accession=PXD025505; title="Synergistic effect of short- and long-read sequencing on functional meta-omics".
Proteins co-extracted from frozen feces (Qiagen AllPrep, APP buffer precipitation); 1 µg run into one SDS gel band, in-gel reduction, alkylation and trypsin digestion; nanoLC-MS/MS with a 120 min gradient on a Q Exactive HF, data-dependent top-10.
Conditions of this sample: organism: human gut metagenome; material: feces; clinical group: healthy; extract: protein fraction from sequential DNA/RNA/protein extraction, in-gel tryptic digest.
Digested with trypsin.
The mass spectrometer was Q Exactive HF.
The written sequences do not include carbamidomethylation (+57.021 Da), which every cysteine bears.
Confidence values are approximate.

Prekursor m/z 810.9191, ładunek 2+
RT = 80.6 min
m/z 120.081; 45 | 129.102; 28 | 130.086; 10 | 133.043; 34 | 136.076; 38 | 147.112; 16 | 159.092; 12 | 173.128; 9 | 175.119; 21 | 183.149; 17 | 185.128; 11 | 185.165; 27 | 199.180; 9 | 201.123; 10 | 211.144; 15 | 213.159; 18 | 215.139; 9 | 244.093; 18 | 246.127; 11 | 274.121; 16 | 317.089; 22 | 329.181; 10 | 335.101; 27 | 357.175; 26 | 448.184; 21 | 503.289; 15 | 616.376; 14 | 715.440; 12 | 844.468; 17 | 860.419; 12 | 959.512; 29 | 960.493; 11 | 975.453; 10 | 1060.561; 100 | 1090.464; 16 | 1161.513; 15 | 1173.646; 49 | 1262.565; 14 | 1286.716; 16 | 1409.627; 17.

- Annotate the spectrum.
  - 133.04: immonium C(cam)
- 175.12: y1
- 317.09: b3-H2O
- 329.18: internal INT
- 335.10: b3
- 448.18: b4
- 503.29: y4
- 616.38: y5
- 715.44: y6
- 959.51: y8
- 1060.56: y9
- 1173.65: y10
- 1286.72: y11

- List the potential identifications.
  SSCLITDEVINTLR, 99%
Apparently also in the isolation window: IVFTADDAVEWAER [z=2] - b2 213.16, y7 860.42, y8 975.45, y10 1161.51, y11 1262.57, y12 1409.63